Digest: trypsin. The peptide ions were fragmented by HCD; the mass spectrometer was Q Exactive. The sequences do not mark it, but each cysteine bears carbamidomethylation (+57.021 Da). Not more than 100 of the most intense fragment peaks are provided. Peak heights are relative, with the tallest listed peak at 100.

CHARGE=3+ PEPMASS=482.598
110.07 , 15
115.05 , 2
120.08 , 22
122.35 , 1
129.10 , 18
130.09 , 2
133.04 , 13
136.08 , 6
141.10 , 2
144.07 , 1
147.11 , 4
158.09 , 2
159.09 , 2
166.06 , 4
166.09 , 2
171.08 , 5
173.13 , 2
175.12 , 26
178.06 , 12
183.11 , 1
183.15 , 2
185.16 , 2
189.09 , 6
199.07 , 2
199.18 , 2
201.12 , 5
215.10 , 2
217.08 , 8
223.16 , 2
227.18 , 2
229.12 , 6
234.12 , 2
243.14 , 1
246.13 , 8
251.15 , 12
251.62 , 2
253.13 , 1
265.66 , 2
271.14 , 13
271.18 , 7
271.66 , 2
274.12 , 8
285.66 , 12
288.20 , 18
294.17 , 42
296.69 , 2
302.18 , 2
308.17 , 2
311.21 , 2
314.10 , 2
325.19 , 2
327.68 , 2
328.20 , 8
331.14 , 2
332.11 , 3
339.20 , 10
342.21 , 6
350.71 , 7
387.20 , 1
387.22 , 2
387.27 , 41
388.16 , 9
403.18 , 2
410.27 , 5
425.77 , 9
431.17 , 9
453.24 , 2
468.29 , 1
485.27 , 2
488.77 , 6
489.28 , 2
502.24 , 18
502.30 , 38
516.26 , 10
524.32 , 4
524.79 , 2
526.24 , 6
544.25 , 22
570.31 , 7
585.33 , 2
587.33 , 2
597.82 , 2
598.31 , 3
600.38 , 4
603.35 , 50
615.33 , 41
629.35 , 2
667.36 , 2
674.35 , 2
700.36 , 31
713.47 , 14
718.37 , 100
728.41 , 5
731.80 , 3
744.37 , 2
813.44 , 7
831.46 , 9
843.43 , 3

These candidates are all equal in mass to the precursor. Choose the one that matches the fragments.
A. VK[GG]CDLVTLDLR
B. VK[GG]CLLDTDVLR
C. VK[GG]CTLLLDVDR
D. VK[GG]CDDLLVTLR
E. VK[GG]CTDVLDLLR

Option B: VK[GG]CLLDTDVLR. Matched b and y ions per candidate: 5 for A, 14 for B, 4 for C, 5 for D and 5 for E.

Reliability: very strong, 99%
Peak assignments: 718.37: y6, 603.35: y5, 387.27: y3, 615.33: b4, 502.30: y4, 700.36: y6-H2O, 175.12: y1, 288.20: y2, 502.24: b3, 133.04: imm C(cam), 516.26: K[GG]CL internal, 831.46: y7, 217.08: DT internal, 274.12: CL internal, 246.13: CL-CO internal, 813.44: y7-H2O, 271.18: y2-NH3, 229.12: LD internal, 189.09: DT-CO internal, 728.41: b5, 201.12: LD-CO internal, 598.31: b4-NH3, 332.11: DTD internal, 843.43: b6, 314.10: DTD-H2O internal, 199.18: LL-CO internal, 199.07: DT-H2O internal, 403.18: K[GG]C internal, 251.62: b3^2+, 302.18: y5^2+, 158.09: y1-NH3, 308.17: b4^2+, 585.33: y5-H2O, 587.33: a4, 227.18: LL internal, 215.10: DV internal, 325.19: b2-NH3, 629.35: K[GG]CLL internal, 485.27: y4-NH3, 387.20: CLL internal